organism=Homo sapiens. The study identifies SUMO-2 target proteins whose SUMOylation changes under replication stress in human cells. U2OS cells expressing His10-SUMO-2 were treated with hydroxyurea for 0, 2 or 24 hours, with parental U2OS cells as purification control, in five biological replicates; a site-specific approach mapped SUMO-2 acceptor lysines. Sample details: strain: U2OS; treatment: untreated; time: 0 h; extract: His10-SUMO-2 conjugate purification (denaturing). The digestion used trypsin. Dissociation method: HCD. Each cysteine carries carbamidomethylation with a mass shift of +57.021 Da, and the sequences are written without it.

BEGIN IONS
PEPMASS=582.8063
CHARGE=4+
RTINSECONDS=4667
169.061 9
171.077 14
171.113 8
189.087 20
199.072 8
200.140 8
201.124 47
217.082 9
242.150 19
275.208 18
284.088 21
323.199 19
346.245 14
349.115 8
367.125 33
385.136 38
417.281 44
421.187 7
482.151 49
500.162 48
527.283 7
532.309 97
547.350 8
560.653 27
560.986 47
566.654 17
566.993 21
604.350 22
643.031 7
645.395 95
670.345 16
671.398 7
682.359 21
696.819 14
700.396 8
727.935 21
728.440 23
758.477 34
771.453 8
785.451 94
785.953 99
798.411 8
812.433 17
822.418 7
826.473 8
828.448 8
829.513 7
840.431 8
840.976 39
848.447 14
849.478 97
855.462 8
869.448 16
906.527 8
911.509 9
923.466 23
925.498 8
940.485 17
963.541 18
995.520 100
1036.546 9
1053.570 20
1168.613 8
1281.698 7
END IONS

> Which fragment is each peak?
169.06: b2-H2O; 189.09: internal DT-CO; 199.07: internal DT-H2O; 200.14: internal AK; 217.08: internal DT; 242.15: internal IQ; 275.21: y2; 284.09: b3-H2O; 323.20: y6²⁺; 346.25: y3; 385.14: b4-H2O; 417.28: y4; 500.16: b5-H2O; 532.31: y5; 566.65: y16³⁺; 566.99: y16³⁺ M+1; 604.35: y17³⁺; 645.40: y6; 671.40: y13²⁺; 727.94: y14²⁺; 728.44: y14²⁺ M+1; 758.48: y7; 785.45: y15²⁺; 785.95: y15²⁺ M+1; 829.51: y8; 840.98: y16-NH3²⁺; 849.48: y16²⁺; 963.54: y18²⁺

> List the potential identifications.
EGDTDIQDLLRGDAALLDAAKK (almost certain)